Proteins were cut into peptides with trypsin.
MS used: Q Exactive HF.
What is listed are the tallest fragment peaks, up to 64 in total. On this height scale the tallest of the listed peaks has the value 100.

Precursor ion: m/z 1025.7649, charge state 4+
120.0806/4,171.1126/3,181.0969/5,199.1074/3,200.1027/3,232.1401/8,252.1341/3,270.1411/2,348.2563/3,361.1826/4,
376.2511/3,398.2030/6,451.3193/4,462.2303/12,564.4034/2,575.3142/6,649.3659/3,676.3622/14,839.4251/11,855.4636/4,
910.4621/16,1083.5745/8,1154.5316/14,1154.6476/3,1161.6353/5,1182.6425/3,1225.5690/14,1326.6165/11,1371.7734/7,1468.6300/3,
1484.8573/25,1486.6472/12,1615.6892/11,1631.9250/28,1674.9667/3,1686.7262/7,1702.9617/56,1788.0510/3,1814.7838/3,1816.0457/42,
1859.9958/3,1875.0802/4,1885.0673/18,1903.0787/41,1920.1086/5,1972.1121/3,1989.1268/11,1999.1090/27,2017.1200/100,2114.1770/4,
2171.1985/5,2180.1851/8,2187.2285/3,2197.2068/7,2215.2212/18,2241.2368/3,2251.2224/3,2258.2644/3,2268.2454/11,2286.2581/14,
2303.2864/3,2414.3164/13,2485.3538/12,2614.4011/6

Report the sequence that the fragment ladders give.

The precursor m/z of 1025.7649 at charge 4+ translates to a neutral mass of 4099.030 Da.

y series, read from the C-terminus, starting from water plus a proton (19.018):
y2 232.1401: +213.1223 = a mass that would fit G + R, or N + V
y3 361.1826: +129.0425 = E
y4 462.2303: +101.0477 = T
y5 575.3142: +113.0839 = L/I
y6 676.3622: +101.0480 = T
y7 839.4251: +163.0629 = Y
y8 910.4621: +71.0370 = A
y10 1154.5316: +244.0695 = a mass that would fit D + E, or M(+15.99) + P
y11 1225.5690: +71.0374 = A
y12 1326.6165: +101.0475 = T
y13 1486.6472: +160.0307 = C(+57.02)
y14 1615.6892: +129.0420 = E
y15 1686.7262: +71.0370 = A
y16 1814.7838: +128.0576 = Q
Step from the last y ion to MH+: 2285.25 = a gap of unknown composition

b ladder, starting at 1.007 for a proton, read from the N-terminus:
b1 376.2511: +375.2438 = A with the terminal +304.21
b? 649.3659: +273.1148 = a mass that would fit C(+57.02) + L/I, or S + W
b? 1161.6353: +512.2694 = a gap of unknown composition
b? 1371.7734: +210.1381 = a mass that would fit L/I + P
b? 1484.8573: +113.0839 = L/I
b? 1631.9250: +147.0677 = F
b? 1702.9617: +71.0367 = A
b? 1816.0457: +113.0840 = L/I
b? 1903.0787: +87.0330 = S
b? 2017.1200: +114.0413 = N
b? 2114.1770: +97.0570 = P
b? 2215.2212: +101.0442 = T
b? 2286.2581: +71.0369 = A
b? 2414.3164: +128.0583 = Q
b? 2485.3538: +71.0374 = A
b? 2614.4011: +129.0473 = E

What the steps support is [TMTpro]-A[gap 273.1148][gap 512.2694][gap 210.1381]LFALSNPTAQAEC[Carbamidomethyl]TA[gap 244.0695]AYTLTE[gap 213.1223]; they leave the rest open. Each L may be isoleucine.

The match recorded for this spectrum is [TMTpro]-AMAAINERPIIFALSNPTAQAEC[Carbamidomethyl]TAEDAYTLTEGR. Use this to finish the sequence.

MAA accounts for the 273.1148 gap (calc. 273.115).
INER accounts for the 512.2694 gap (calc. 512.271).
PI accounts for the 210.1381 gap (calc. 210.137).
ED accounts for the 244.0695 gap (calc. 244.070).
GR accounts for the 213.1223 gap (calc. 213.123).
Whole peptide: calculated 4099.032 Da, measured 4099.030.

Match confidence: high
Explained peaks: 120.0806: imm. F, 171.1126: internal PT-CO, 181.0969: y3^2, 199.1074: internal PT, 200.1027: internal AQ, 232.1401: y2, 348.2563: a1, 361.1826: y3, 376.2511: b1, 398.2030: internal PTAQ, 462.2303: y4, 575.3142: y5, 649.3659: b4, 676.3622: y6, 839.4251: y7, 910.4621: y8, 1154.5316: y10, 1161.6353: b8, 1225.5690: y11, 1326.6165: y12, 1371.7734: b10, 1468.6300: y13-H2O, 1484.8573: b11, 1486.6472: y13, 1615.6892: y14, 1631.9250: b12, 1674.9667: a13, 1686.7262: y15, 1702.9617: b13, 1788.0510: a14, 1814.7838: y16, 1816.0457: b14, 1875.0802: a15, 1885.0673: b15-H2O, 1903.0787: b15, 1989.1268: a16, 1999.1090: b16-H2O, 2017.1200: b16, 2114.1770: b17, 2187.2285: a18, 2197.2068: b18-H2O, 2215.2212: b18, 2258.2644: a19, 2268.2454: b19-H2O, 2286.2581: b19, 2414.3164: b20, 2485.3538: b21, 2614.4011: b22